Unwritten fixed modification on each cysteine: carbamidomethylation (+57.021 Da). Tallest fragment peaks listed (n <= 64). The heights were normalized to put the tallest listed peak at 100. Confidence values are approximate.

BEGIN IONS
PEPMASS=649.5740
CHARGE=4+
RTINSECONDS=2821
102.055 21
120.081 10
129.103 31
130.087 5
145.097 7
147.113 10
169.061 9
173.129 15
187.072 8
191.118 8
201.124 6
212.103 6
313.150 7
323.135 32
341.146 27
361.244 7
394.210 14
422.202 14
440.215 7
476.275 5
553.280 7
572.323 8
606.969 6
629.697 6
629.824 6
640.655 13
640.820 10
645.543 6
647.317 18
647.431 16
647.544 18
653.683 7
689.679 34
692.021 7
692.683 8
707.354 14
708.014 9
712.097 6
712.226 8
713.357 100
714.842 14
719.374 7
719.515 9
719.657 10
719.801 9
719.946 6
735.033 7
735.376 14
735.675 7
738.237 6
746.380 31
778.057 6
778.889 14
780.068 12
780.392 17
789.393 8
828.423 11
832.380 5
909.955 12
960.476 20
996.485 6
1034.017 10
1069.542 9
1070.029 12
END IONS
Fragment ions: 102.055 a1, 120.081 F immonium, 129.103 y1-H2O, 130.087 y1-NH3, 147.113 y1, 169.061 b2-H2O, 173.129 internal TV-CO, 187.072 b2, 201.124 internal TV, 341.146 b4-H2O, 361.244 y3, 440.215 b5-H2O, 476.275 y4, 553.280 y9(2+), 606.969 y15(3+), 640.655 y16(3+), 689.679 y17(3+), 713.357 y18(3+), 714.842 y12(2+), 746.380 y19(3+), 778.889 y13(2+), 780.068 y20(3+), 828.423 y14(2+), 909.955 y15(2+), 960.476 y16(2+), 1034.017 y17(2+), 1069.542 y18(2+)
Best candidate: EGATVAFTYVKGHEDRDKDDTLK
P(correct): 0.99
Modifications: none
Calculated monoisotopic mass: 2594.2613 Da
Error: +2.2 ppm
Matched intensity: 55%
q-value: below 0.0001
Stretches of unproven order: E1-G2, G12-E14, D15-D19, T21-L22

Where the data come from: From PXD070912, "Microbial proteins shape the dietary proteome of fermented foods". The sample: material: tempeh; extract: SDS lysate, S-Trap tryptic peptides. The proteins had been digested by trypsin. Which instrument and fragmentation? Orbitrap Exploris 480 and HCD.